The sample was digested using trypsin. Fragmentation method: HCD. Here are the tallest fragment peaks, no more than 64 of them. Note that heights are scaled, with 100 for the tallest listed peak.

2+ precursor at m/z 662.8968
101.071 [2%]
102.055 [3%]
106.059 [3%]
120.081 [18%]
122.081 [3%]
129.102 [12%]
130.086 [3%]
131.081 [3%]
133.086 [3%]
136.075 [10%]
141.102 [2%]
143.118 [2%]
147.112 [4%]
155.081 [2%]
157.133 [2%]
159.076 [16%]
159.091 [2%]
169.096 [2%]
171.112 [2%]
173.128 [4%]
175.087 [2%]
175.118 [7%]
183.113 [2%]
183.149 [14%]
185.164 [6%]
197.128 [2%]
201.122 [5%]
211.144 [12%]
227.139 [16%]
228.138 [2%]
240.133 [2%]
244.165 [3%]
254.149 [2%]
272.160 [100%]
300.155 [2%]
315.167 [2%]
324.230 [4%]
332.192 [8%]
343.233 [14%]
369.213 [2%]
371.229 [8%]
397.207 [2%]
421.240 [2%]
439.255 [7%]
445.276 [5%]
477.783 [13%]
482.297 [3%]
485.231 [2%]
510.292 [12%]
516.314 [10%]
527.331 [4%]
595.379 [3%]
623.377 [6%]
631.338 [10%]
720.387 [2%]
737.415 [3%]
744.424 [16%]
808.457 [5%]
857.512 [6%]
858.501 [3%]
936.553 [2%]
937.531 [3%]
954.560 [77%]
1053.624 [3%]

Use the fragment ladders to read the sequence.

The precursor appears at m/z 662.8968 with charge 2+; its neutral mass is 1323.779 Da.

y ions read from the C-terminal end; the starting point is water plus a proton (19.018):
y1 147.112: +128.094 = K
y3 332.192: +185.080 = a gap that fits A + N, or G + Q (order open)
y4 445.276: +113.084 = L/I
y5 516.314: +71.038 = A
y6 631.338: +115.024 = D
y7 744.424: +113.086 = L/I
y8 857.512: +113.088 = L/I
y9 954.560: +97.048 = P
y10 1053.624: +99.064 = V
From: last y ion; to: whole peptide (MH+); difference: 271.16 = an unread stretch

b series, read from the N-terminus, starting from a proton (1.007):
b2 159.076: +158.069 = a gap that fits A + S, or G + T (order open)
b3 272.160: +113.084 = L/I
b4 371.229: +99.069 = V

Combined: (158.069 Da)LVPLLDAL(185.080 Da)K. These steps give only the mass of each gap. L = Leu or Ile.

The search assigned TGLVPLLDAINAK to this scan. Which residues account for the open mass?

158.069: TG, 158.069 by calculation
185.080: NA, 185.080 by calculation
The whole peptide comes to 1323.776 Da, against 1323.779 measured.

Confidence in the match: 0.99
Labelled peaks: 129.102 -> y1-H2O, 130.086 -> y1-NH3, 131.081 -> a2, 143.118 -> internal-GL-CO, 147.112 -> y1, 159.076 -> b2, 171.112 -> internal-GL, 183.149 -> internal-PL-CO, 197.128 -> internal-VP, 201.122 -> y2-NH3, 211.144 -> internal-PL, 244.165 -> a3, 254.149 -> b3-H2O, 272.160 -> b3, 300.155 -> internal-LDA, 315.167 -> y3-NH3, 324.230 -> internal-PLL, 332.192 -> y3, 343.233 -> a4, 371.229 -> b4, 439.255 -> internal-PLLD, 445.276 -> y4, 477.783 -> y9 2+, 510.292 -> internal-PLLDA, 516.314 -> y5, 623.377 -> internal-PLLDAI, 631.338 -> y6, 744.424 -> y7, 857.512 -> y8, 936.553 -> y9-H2O, 937.531 -> y9-NH3, 954.560 -> y9, 1053.624 -> y10